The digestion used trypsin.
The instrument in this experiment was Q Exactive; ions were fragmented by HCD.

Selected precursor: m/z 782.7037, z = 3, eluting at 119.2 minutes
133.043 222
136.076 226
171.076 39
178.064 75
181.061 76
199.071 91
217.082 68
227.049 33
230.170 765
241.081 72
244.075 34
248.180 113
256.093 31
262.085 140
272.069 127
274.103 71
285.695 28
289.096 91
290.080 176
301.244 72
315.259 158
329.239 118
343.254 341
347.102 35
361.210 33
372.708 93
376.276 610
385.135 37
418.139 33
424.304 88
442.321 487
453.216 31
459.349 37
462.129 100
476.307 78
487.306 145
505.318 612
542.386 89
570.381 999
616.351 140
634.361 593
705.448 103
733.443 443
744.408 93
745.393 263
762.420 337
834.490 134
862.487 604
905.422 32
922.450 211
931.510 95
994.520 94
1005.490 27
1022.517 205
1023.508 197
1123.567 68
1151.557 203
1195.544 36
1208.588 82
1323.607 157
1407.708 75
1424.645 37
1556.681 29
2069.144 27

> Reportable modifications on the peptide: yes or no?
Yes. To report: a TMT 6/10/11-plex tag on the N-terminus, carbamidomethylation on C6, carbamidomethylation on C11 and a TMT 6/10/11-plex tag on K15.

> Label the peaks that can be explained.
570.381: b3
230.170: cleaved tag
505.318: y2
376.276: y1
862.487: b5
634.361: y3
442.321: b2
733.443: b4
343.254: b1
762.420: y4
745.393: y4-NH3
136.076: imm. Y
133.043: imm. C(cam)
922.450: y5
1022.517: b6
1151.557: b7
290.080: internal-EC[Carbamidomethyl]
315.259: a1
1323.607: b9
487.306: y2-H2O
262.085: internal-TC[Carbamidomethyl]
616.351: y3-H2O
834.490: a5
272.069: internal-EC[Carbamidomethyl]-H2O
705.448: a4
462.129: internal-C[Carbamidomethyl]EGD
994.520: a6
744.408: y4-H2O
372.708: y4-H2O^2
199.071: internal-DT-H2O
289.096: internal-C[Carbamidomethyl]Q
542.386: a3
1208.588: b8
274.103: internal-GDT
217.082: internal-DT
1123.567: a7
1424.645: b10
1195.544: y8
347.102: internal-C[Carbamidomethyl]EG
244.075: internal-TC[Carbamidomethyl]-H2O
418.139: internal-C[Carbamidomethyl]QE
905.422: y5-NH3
256.093: internal-GDT-H2O
453.216: y5-NH3^2
1005.490: b6-NH3

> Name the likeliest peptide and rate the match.
1. [TMT6plex]-IVQYEC[Carbamidomethyl]EGDTC[Carbamidomethyl]QEEK[TMT6plex] (99%)

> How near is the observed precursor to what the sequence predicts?
We calculate m/z 782.7046, so the error is -1.2 ppm.

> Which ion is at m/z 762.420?
The peak at m/z 762.420 is y4: the last 4 residues (QEEK), charge 1+.

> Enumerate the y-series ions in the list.
y1, y2, y3, y4, y5 and y8.

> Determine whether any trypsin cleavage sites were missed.
None.